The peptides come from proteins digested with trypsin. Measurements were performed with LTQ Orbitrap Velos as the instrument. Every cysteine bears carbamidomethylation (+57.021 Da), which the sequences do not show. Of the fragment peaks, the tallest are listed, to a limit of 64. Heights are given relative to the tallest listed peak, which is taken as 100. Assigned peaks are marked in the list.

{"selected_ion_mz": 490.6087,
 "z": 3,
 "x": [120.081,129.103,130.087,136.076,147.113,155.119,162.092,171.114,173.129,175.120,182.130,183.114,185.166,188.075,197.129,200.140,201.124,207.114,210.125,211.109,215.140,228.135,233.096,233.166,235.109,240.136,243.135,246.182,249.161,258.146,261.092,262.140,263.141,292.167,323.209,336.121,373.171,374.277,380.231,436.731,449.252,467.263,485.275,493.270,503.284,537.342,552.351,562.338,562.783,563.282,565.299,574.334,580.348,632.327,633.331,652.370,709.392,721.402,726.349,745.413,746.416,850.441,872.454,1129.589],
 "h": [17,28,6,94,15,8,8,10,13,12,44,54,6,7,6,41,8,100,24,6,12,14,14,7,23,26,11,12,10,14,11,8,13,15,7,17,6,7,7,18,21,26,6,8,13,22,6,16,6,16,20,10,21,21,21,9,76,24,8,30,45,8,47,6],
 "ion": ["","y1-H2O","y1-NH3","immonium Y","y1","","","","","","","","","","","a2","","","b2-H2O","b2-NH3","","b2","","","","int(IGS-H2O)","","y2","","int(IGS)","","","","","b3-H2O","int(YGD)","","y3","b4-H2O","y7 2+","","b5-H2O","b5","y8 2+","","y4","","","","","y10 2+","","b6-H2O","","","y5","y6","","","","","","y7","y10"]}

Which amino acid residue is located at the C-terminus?
Lysine, symbol K.

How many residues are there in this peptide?
13 residues in total.

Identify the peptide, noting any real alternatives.
QVIGSLYGDYKVK - firm

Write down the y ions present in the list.
y1, y2, y3, y4, y5, y6, y7, y8 and y10.

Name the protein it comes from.
Alcohol dehydrogenase-like C-terminal domain-containing protein (MGAL_10B040355, A0A8B6EK77), residues 154 to 166; the same sequence is also encoded elsewhere (other genes: 1).

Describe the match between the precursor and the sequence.
Theoretical m/z 490.6048; mass error +7.9 ppm.